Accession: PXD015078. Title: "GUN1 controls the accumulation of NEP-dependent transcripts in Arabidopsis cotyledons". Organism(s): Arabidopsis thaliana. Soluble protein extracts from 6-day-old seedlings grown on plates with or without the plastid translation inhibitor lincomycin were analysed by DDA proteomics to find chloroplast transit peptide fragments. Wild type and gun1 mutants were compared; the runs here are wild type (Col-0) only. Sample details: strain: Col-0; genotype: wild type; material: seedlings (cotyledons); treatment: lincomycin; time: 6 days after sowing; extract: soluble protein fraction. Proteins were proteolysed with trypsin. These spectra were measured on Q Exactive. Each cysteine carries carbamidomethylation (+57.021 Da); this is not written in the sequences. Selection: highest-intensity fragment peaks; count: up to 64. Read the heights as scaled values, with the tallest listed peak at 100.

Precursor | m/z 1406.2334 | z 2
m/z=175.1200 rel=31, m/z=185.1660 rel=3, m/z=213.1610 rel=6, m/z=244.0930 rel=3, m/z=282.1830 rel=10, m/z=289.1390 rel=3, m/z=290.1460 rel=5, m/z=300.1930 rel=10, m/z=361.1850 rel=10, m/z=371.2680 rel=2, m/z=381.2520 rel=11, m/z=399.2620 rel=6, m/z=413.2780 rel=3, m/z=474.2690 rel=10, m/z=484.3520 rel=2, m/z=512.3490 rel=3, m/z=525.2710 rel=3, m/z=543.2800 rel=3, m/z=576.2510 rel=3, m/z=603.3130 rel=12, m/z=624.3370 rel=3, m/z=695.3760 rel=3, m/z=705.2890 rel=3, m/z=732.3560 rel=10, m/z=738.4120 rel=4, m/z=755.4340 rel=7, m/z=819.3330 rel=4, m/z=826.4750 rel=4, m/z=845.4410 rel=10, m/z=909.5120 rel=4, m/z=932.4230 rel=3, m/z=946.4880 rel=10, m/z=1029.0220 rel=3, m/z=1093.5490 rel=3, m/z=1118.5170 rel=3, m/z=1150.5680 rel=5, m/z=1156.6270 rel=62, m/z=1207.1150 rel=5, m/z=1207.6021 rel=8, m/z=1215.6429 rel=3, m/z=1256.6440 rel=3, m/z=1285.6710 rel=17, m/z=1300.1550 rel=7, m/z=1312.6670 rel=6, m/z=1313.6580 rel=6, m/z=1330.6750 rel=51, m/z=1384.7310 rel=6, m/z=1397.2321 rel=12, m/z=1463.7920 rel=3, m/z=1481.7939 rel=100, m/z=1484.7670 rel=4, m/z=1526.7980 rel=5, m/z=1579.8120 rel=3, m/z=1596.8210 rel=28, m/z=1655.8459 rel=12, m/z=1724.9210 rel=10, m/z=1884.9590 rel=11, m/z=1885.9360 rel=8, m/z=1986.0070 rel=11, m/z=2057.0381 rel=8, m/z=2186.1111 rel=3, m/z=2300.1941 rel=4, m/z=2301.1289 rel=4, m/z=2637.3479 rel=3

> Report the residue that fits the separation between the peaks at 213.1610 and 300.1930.
Delta = 87.0320; match: serine (S) (residue mass 87.0320).

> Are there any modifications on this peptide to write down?
No.

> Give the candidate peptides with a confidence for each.
VLSVLNEATCKDPVEPLTLEEIADR - 0.99

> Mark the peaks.
175.1200 [y1], 185.1660 [a2], 213.1610 [b2], 244.0930 [int NE], 282.1830 [b3-H2O], 290.1460 [y2], 300.1930 [b3], 361.1850 [y3], 371.2680 [a4], 381.2520 [b4-H2O], 399.2620 [b4], 413.2780 [int LSVL], 474.2690 [y4], 484.3520 [a5], 512.3490 [b5], 603.3130 [y5], 732.3560 [y6], 738.4120 [b7-NH3], 755.4340 [b7], 826.4750 [b8], 845.4410 [y7], 909.5120 [b9-H2O], 946.4880 [y8], 1029.0220 [y18^2+], 1093.5490 [y19^2+], 1150.5680 [y20^2+], 1156.6270 [y10], 1207.1150 [y21^2+], 1215.6429 [b11], 1256.6440 [y22^2+], 1285.6710 [y11], 1300.1550 [y23^2+], 1312.6670 [b12-H2O], 1313.6580 [b12-NH3], 1330.6750 [b12], 1384.7310 [y12], 1397.2321 [prec-H2O^2+], 1463.7920 [y13-H2O], 1481.7939 [y13], 1526.7980 [b14], 1579.8120 [y14-NH3], 1596.8210 [y14], 1655.8459 [b15], 1724.9210 [y15], 1884.9590 [y16], 1986.0070 [y17], 2057.0381 [y18], 2637.3479 [b24]

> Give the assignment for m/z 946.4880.
The peak at m/z 946.4880 belongs to y8, i.e. the last 8 residues (TLEEIADR), charge 1+.